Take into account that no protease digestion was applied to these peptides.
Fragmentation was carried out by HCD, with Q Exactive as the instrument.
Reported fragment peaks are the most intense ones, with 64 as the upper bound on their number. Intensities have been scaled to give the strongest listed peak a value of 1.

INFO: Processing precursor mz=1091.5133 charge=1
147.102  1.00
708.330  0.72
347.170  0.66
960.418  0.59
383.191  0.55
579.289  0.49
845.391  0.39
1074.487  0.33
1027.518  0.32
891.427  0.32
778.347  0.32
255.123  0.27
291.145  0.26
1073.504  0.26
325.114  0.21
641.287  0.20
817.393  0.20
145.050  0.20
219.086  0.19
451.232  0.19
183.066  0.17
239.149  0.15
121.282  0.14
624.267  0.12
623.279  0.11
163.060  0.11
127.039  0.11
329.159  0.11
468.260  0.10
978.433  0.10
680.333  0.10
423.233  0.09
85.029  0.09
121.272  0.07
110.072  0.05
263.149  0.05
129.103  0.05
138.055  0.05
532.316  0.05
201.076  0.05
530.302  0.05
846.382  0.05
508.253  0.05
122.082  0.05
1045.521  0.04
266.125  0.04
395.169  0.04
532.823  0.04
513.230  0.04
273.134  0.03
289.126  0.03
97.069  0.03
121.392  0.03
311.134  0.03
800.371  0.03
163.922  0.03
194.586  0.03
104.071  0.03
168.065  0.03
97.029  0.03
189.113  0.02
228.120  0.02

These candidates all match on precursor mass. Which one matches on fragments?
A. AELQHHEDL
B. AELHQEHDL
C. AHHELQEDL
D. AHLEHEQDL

Candidate B, AELHQEHDL. Matched b and y ions per candidate: 6 for A, 9 for B, 2 for C and 4 for D.

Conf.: secure, 99%
Ion assignments:
708.330  b6
960.418  b8
579.289  b5
845.391  b7
1074.487  precursor-NH3
891.427  y7
778.347  y6
1073.504  precursor-H2O
641.287  y5
817.393  a7
451.232  b4
624.267  y5-NH3
623.279  y5-H2O
680.333  a6
423.233  a4
110.072  imm(H)
508.253  int ELHQ
266.125  int HQ
395.169  int HQE
513.230  y4